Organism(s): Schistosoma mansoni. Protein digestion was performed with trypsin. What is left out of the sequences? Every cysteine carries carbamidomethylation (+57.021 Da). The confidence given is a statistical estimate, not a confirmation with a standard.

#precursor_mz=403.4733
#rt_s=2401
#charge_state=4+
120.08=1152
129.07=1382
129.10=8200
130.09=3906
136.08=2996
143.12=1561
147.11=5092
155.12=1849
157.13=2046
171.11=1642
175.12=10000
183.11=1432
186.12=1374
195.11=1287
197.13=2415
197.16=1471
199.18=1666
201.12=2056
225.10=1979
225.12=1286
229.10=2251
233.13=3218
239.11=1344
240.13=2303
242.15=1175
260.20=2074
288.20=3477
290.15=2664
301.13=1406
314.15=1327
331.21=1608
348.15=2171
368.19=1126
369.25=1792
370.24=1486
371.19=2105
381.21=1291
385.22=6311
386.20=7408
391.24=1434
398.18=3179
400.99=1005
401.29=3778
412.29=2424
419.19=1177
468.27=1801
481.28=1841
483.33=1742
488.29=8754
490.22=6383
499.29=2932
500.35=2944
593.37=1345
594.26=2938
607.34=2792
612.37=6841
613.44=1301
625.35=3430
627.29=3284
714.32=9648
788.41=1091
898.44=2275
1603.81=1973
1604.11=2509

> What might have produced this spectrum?
KQLELNPYHPMIK
Estimated probability: 0.99

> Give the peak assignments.
b(2)-H2O++ (120.08), y(1)-H2O (129.10), y(1)-NH3 (130.09), immonium Y (136.08), y(1) (147.11), b(2)-NH3 (240.13), y(2) (260.20), b(3) (370.24), internal QLE (371.19), y(3) (391.24), internal PYH (398.18), b(4)-H2O (481.28), y(4) (488.29), b(4) (499.29), b(5) (612.37), y(5) (625.35), y(6) (788.41)
Further peaks fit a co-eluting peptide: HQNVDIVIIR (3+, m/z 402.90): y(1) (175.12), y(2) (288.20), y(3) (401.29), y(4) (500.35), b(5) (594.26), y(5) (613.44)